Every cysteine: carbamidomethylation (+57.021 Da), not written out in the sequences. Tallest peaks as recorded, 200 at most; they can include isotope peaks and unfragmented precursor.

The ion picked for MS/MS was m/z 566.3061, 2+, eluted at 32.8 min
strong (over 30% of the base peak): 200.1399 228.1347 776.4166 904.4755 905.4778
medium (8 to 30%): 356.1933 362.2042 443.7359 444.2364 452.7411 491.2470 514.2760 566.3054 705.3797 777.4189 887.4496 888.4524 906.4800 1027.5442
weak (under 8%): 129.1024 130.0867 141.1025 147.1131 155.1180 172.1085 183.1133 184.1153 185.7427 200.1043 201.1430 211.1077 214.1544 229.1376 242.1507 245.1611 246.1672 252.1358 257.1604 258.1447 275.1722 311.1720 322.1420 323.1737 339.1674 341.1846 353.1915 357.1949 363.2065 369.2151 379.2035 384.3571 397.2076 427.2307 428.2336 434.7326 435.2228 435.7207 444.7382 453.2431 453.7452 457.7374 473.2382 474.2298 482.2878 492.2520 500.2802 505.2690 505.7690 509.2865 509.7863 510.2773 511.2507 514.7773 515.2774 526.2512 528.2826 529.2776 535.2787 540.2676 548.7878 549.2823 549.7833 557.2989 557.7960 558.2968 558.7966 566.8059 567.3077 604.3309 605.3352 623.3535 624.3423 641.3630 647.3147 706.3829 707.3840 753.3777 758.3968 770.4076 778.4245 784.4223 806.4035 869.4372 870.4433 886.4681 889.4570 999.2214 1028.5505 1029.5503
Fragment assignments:
| m/z | ion |
|---|---|
| 147.11 | y1 +K |
| 275.17 | y2 +Q |
| 362.20 | y3 +S |
| 491.25 | y4 +E |
| 604.33 | y5 +L |
| 705.38 | y6 +T |
| 353.19 | y6++ |
| 776.42 | y7 +A |
| 904.48 | y8 +Q |
| 452.74 | y8++ |
| 509.29 | y9++ +I |
| 228.13 | b2 +NI |
| 356.19 | b3 +Q |
| 427.23 | b4 +A |
| 528.28 | b5 +T |
| 641.36 | b6 +L |
| 770.41 | b7 +E |
| 129.10 | y1-H2O |
| 130.09 | y1-NH3 |
| 257.16 | y2-H2O |
| 258.14 | y2-NH3 |
| 473.24 | y4-H2O |
| 886.47 | y8-H2O |
| 887.45 | y8-NH3 |
| 443.74 | y8-H2O++ |
| 500.28 | y9-H2O++ |
| 211.11 | b2-NH3 |
| 339.17 | b3-NH3 |
| 511.25 | b5-NH3 |
| 623.35 | b6-H2O |
| 624.34 | b6-NH3 |
| 753.38 | b7-NH3 |
| 200.14 | a2 |
| 557.30 | precursor-H2O++ |
| 557.80 | precursor-NH3++ |
| 566.31 | precursor++ |
| 172.11 | internal QA-CO |
| 200.10 | internal QA |
| 214.15 | internal IQ-CO |
| 242.15 | internal IQ |
| 201.14 | a2 isotope |
| 229.14 | b2 isotope |
| 357.19 | b3 isotope |
| 363.21 | y3 isotope |
| 428.23 | b4 isotope |
| 444.24 | y8-H2O++ isotope |
| 444.74 | y8-H2O++ 2nd isotope |
| 453.24 | y8++ isotope |
| 453.75 | y8++ 2nd isotope |
| 492.25 | y4 isotope |
| 509.79 | y9++ isotope |
| 558.30 | precursor-NH3++ isotope |
| 558.80 | precursor-NH3++ 2nd isotope |
| 566.81 | precursor++ isotope |
| 567.31 | precursor++ 2nd isotope |
| 605.34 | y5 isotope |
| 706.38 | y6 isotope |
| 707.38 | y6 2nd isotope |
| 777.42 | y7 isotope |
| 778.42 | y7 2nd isotope |
| 888.45 | y8-NH3 isotope |
| 889.46 | y8-NH3 2nd isotope |
| 905.48 | y8 isotope |
| 906.48 | y8 2nd isotope |
Suggested sequence: NIQATLESQK
Confidence: high
PTMs: none | Theoretical neutral mass: 1130.5932 Da | Bonds covered: 9 of 9 | Protein: Tumor necrosis factor alpha-induced protein 3 (TNFAIP3, P21580) | Protein positions: 72-81 | Protein's organism: Homo sapiens

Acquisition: Species sampled: Homo sapiens. Peptides were produced with trypsin as the protease. Ion dissociation was performed by HCD.